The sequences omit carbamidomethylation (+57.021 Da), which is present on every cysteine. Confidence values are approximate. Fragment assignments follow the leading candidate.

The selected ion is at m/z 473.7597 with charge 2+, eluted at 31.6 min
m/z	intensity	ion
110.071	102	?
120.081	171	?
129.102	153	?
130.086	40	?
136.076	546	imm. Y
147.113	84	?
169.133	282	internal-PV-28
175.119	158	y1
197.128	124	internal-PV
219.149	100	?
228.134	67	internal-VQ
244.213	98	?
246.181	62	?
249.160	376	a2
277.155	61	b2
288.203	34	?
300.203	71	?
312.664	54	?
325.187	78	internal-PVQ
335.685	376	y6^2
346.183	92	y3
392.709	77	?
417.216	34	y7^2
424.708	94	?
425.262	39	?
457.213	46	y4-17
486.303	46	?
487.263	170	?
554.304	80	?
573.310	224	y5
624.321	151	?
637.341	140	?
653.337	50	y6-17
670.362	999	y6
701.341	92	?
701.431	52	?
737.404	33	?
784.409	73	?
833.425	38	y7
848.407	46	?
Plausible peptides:
1. IYPVQGNR | 99%
Calculated monoisotopic mass: 945.5032 Da
Precursor error: +1.7 ppm
Share of listed intensity explained: 63%
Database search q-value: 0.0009

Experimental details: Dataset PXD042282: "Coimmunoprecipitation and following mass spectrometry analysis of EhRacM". Sample from Entamoeba histolytica HM-1:IMSS. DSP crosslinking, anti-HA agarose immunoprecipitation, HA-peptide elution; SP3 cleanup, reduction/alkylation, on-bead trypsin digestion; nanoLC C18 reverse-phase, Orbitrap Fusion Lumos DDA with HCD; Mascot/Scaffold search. Experimental condition: strain: HM-1:IMSS; material: trophozoites; genotype: empty vector (pEhEx-HA mock); treatment: DSP crosslinking; medium: BIS medium; extract: anti-HA co-immunoprecipitation eluate. Cleavage enzyme: trypsin. MS instrument: Orbitrap Fusion Lumos.